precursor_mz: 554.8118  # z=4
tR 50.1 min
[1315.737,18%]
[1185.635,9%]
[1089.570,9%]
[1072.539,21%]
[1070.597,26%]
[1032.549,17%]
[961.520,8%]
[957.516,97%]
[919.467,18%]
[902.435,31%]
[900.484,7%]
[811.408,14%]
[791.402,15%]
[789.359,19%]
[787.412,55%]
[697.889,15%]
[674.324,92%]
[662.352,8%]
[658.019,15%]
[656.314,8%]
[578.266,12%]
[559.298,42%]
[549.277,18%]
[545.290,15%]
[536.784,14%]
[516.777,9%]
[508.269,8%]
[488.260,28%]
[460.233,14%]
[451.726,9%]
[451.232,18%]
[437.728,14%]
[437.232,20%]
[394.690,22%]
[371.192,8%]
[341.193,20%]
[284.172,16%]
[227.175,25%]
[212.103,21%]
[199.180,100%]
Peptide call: LLQELSHPNIIGLLDAFGHK via the M+1 peak - high
PTMs: none | Molecular formula: C102H163N27O28 | Backbone bonds with an ion: 12 of 19 | Protein: Cyclin-dependent kinase 7 (CDK7, P50613) | Residues: 65-84
Labelled peaks: {"y2": 284.172, "y3": 341.193, "y4": 488.260, "y5": 559.298, "y6": 674.324, "y7": 787.412, "y8": 900.484, "y9": 957.516, "y10": 1070.597, "y13++": 697.889, "b2": 227.175, "b9": 1032.549, "b9++": 516.777, "b12": 1315.737, "y6-H2O": 656.314, "b9-NH3++": 508.269, "a2": 199.180, "PN internal": 212.103, "LQE internal": 371.192}

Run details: The sample originates from Homo sapiens. The sample: run type: fraction series; strain: Hep3B; material: cells; health: hepatocellular carcinoma; method: Q Exactive, data-dependent LC-MS/MS; fraction: fraction 20. Fragment ions were generated by HCD.